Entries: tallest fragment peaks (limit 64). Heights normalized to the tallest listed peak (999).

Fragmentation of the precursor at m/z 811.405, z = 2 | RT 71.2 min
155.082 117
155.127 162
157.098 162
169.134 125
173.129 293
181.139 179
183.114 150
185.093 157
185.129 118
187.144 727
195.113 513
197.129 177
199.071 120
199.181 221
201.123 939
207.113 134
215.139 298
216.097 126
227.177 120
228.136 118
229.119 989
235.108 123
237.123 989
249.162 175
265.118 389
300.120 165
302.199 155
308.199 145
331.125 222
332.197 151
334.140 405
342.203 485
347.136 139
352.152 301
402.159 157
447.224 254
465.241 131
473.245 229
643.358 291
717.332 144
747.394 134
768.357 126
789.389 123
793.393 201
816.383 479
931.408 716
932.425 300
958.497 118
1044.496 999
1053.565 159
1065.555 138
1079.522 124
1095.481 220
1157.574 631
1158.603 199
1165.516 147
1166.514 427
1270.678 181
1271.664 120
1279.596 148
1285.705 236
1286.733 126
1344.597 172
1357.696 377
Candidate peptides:
1) TYSLLLDVEDYER(+6) (confidence 99%)
Mods: a heavy SILAC label on R13
Share of listed intensity explained: 37%
Cleavages seen: 8 of 12
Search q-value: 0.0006
Protein: Protein PAT1 homolog 1 (PATL1, Q86TB9)
Taxon: Homo sapiens
Measured neutral mass: 1620.795 Da
Order taken from the database: T1-Y2, V8-D10, Y11-E12
Explained peaks:
181.139: y1
237.123: a2
265.118: b2
334.140: b3-H2O
342.203: int. LLD
352.152: b3
447.224: b4-H2O
473.245: y3
816.383: y6
931.408: y7
1044.496: y8
1157.574: y9
1357.696: y11

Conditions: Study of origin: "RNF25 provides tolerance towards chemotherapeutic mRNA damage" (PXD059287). The biological material was derived from Homo sapiens. The study asks how cells tolerate RNA damage caused by the chemotherapeutic nucleoside analogue azacytidine, and identifies RNF25 as a resistance factor and GCN1/GCN2 as mediators of the integrated stress response. Triple-SILAC-labelled HAP1 cells of different genotypes (control AAVS, RNF25, GCN1 or GCN2 knockout) were treated with cytidine or azacytidine for 4 hours. Labels were pooled, and ubiquitylome (diGly) and phosphoproteome enrichments were analysed. The sample: strain: HAP1; material: cells; dose: 5 µM; time: 4 hours; extract: diGly (ubiquitin remnant) peptide enrichment. Peptides were produced with trypsin as the protease. Peptides were fragmented with HCD and the spectra were recorded on Q Exactive Plus.